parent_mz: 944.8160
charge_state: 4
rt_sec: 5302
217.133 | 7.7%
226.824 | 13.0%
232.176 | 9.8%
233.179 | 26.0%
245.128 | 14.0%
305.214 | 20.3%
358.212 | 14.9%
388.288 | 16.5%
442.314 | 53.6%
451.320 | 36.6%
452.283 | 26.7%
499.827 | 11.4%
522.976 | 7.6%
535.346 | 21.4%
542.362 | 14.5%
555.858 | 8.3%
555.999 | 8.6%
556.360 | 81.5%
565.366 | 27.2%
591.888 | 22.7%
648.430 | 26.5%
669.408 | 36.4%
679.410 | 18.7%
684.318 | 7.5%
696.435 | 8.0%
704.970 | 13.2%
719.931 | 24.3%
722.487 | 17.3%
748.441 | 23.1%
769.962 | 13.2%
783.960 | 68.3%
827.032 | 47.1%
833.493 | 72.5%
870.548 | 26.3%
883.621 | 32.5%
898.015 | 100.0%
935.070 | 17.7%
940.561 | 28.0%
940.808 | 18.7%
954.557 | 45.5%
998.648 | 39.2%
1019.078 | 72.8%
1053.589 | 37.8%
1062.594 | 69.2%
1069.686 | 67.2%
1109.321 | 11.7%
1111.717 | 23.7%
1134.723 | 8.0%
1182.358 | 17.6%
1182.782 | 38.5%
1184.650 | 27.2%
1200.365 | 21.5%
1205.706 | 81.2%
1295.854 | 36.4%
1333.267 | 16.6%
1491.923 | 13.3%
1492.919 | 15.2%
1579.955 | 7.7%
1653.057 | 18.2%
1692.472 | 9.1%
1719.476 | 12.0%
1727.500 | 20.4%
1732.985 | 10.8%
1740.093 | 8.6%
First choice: [+304.2071]-FINK[+304.2071]PETGAVELESPFILLADK[+304.2071]K[+304.2071]
Conf.: firm
Modifications: a TMTpro tag on the N-terminus, a TMTpro tag on K4, a TMTpro tag on K22 and a TMTpro tag on K23; Monoisotopic mass: 3775.2282 Da; Matched intensity: 77%; Cleavages seen: 20 of 22; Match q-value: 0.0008; Measured neutral mass: 3775.235 Da; Order not fixed by the main ion series: P5-E6, P15-F16
Peak identities: 451.32 y1 | 883.62 y2 | 442.31 y2^2+ | 998.65 y3 | 499.83 y3^2+ | 1069.69 y4 | 535.35 y4^2+ | 591.89 y5^2+ | 1295.85 y6 | 648.43 y6^2+ | 704.97 y7^2+ | 1653.06 y9 | 827.03 y9^2+ | 1740.09 y10 | 870.55 y10^2+ | 935.07 y11^2+ | 1333.27 y19^2+ | 452.28 b1 | 565.37 b2 | 679.41 b3 | 1111.72 b4 | 556.36 b4^2+ | 669.41 b6^2+ | 719.93 b7^2+ | 748.44 b8^2+ | 783.96 b9^2+ | 833.49 b10^2+ | 898.02 b11^2+ | 954.56 b12^2+ | 1019.08 b13^2+ | 1062.59 b14^2+ | 1184.65 b16^2+ | 1109.32 b22^3+ | 1053.59 b14-H2O^2+ | 940.56 p-NH3^4+ | 217.13 internal PF-CO | 245.13 internal PF | 358.21 internal PFI | 305.21 cleaved tag | 940.81 p-NH3^4+ 13C

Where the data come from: Cleavage enzyme: trypsin. The experiment used Orbitrap Fusion Lumos as its mass spectrometer.